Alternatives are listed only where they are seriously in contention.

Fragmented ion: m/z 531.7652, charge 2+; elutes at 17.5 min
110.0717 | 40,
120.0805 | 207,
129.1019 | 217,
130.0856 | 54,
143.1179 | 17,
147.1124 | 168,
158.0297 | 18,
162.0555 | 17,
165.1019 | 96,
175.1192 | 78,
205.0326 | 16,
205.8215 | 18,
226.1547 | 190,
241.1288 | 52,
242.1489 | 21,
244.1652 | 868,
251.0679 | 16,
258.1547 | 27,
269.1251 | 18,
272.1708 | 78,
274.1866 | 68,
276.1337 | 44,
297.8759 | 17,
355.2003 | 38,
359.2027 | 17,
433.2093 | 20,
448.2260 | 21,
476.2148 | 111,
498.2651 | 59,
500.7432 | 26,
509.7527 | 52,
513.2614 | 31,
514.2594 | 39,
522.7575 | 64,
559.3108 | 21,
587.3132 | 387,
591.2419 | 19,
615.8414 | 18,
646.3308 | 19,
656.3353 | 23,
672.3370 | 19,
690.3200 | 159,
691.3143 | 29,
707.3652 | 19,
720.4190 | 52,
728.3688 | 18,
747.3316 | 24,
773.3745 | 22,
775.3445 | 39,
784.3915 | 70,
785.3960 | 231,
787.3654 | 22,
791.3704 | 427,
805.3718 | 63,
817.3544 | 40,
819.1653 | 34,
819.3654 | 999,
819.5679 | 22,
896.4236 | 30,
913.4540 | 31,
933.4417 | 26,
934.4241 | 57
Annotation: y1 +K (147.1124), y2 +P (244.1652), y4 +CE (476.2148), y5 +D (591.2419), y7 +TL (805.3718), b2 +TR (258.1547), b3 +T (359.2027), b5 +LD (587.3132), b6 +C (690.3200), b7 +E (819.3654), y1-H2O (129.1019), y1-NH3 (130.0856), y2-H2O (226.1547), y3-H2O (355.2003), y7-H2O (787.3654), b2-NH3 (241.1288), a7 (791.3704), precursor-H2O++ (522.7575)
Assignment: TRTLDCEPK
Probability: 0.99
Close rivals: none
Modified residues: none; Elemental formula: C43H75N13O16S; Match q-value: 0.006

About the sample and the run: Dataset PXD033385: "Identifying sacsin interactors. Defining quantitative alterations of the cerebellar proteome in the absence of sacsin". The study covers Homo sapiens and Mus musculus. Experimental condition: strain: C57BL/6; material: cerebellum; genotype: Sacs knockout; extract: whole tissue lysate (8 M urea); method: Orbitrap Exploris 480. Digest: trypsin. Fragmentation | HCD.